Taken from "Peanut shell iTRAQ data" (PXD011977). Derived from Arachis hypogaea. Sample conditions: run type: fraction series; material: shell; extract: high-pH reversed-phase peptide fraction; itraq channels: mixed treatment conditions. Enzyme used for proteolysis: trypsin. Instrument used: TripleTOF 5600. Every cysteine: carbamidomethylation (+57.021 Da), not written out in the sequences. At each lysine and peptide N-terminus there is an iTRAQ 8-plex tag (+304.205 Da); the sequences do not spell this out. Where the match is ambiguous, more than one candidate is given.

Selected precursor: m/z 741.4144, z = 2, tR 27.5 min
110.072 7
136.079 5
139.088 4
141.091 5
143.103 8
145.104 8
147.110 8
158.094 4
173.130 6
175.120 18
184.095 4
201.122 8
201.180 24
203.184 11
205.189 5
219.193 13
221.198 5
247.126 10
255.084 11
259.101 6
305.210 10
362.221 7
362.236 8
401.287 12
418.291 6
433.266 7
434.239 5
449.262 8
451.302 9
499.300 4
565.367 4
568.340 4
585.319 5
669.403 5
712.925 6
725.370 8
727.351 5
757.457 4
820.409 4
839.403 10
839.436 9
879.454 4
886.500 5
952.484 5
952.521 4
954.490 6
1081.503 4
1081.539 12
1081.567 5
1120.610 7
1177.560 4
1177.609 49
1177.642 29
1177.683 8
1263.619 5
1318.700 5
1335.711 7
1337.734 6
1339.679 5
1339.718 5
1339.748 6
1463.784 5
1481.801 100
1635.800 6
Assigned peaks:
* 1177.609 = b8-NH3
* 175.120 = y1
* 401.287 = y3
* 1081.539 = b7
* 305.210 = cleaved tag
* 839.436 = b5
* 725.370 = b4
* 362.236 = b1
* 449.262 = b2
* 1120.610 = y9
* 886.500 = y7
* 952.521 = b6
* 158.094 = y1-NH3
* 757.457 = y6
* 568.340 = a3
Assignment: GSFENLELIR
Chance of being right: 0.99
Next best: none found
PTMs: only the fixed ones; Formula: C59[13C]7H108N17[15N]O20; Calculated monoisotopic mass: 1480.8192 Da; Error: -3.4 ppm; Matched intensity: 27%; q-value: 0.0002; Neutral mass: 1480.814 Da; Residues whose order the peaks leave open: none